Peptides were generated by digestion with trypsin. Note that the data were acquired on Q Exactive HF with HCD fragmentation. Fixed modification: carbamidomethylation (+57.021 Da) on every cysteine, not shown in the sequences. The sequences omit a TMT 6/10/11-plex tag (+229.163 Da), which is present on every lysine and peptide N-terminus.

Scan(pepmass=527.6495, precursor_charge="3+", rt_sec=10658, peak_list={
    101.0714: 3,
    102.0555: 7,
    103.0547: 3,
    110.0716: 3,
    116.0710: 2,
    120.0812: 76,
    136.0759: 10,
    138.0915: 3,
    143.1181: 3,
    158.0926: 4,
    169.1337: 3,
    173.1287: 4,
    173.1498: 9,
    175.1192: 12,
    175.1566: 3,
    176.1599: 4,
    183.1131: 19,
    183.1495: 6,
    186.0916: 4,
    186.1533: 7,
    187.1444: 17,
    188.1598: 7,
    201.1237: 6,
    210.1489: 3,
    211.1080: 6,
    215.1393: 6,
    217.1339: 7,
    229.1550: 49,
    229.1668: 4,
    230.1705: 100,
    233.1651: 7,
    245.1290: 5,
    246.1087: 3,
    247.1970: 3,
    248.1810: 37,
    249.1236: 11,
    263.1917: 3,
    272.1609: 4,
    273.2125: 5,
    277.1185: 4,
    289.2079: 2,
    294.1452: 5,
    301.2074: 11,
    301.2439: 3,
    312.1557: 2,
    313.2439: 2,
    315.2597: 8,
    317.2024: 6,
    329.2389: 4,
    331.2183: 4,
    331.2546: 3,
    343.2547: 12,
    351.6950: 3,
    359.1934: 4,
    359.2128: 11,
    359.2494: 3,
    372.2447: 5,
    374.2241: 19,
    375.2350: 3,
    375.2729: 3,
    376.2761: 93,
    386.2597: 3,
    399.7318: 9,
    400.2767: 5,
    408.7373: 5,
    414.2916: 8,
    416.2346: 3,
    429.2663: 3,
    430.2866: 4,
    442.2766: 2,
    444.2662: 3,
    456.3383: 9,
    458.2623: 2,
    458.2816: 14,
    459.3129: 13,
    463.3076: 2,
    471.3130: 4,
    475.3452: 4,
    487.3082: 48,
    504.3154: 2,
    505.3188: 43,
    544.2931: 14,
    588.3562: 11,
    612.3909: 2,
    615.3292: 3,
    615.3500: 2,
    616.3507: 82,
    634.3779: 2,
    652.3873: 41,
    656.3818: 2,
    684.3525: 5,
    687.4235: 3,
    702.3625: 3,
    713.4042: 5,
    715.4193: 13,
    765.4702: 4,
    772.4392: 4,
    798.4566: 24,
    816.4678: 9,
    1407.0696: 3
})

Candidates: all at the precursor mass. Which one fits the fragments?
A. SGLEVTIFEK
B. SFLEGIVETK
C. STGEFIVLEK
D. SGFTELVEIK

A, that is, SGLEVTIFEK. Counting the matched b and y ions gives 10 for A, 2 for B, 3 for C and 3 for D.

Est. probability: 0.99
Fragment assignments:
mz,ion
102.0555,E immonium
120.0812,F immonium
173.1287,int. VT-CO
183.1131,int. VT-H2O
187.1444,int. TI-CO
201.1237,int. VT
215.1393,int. TI
230.1705,intact tag
249.1236,int. FE-CO
277.1185,int. FE
289.2079,a1+
317.2024,b1+
359.2494,y1-NH3+
374.2241,b2+
376.2761,y1+
459.3129,a3+
487.3082,b3+
505.3188,y2+
588.3562,a4+
616.3507,b4+
634.3779,y3-H2O+
652.3873,y3+
687.4235,a5+
715.4193,b5+
765.4702,y4+
798.4566,b6-H2O+
816.4678,b6+